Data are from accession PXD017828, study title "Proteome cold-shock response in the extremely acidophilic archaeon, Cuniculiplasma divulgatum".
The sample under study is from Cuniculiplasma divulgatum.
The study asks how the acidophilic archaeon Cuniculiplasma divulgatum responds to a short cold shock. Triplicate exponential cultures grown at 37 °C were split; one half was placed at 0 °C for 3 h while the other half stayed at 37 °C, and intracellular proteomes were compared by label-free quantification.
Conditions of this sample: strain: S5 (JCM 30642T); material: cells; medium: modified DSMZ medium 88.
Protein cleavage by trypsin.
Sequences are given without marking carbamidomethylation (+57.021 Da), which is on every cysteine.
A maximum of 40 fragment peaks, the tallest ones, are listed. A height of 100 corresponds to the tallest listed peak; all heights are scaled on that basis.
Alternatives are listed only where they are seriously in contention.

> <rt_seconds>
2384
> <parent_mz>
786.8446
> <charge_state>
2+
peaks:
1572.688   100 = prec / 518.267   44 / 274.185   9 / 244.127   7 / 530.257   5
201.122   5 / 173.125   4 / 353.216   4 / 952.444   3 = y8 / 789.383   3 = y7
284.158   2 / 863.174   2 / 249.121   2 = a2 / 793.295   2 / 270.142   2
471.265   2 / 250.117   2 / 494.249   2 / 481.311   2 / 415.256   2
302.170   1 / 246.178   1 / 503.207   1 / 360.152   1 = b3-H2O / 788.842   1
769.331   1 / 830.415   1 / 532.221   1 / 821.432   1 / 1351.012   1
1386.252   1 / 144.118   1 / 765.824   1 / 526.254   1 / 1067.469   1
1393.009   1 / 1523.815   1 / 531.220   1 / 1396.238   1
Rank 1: EFTENYNTSENPK
How sure: 60%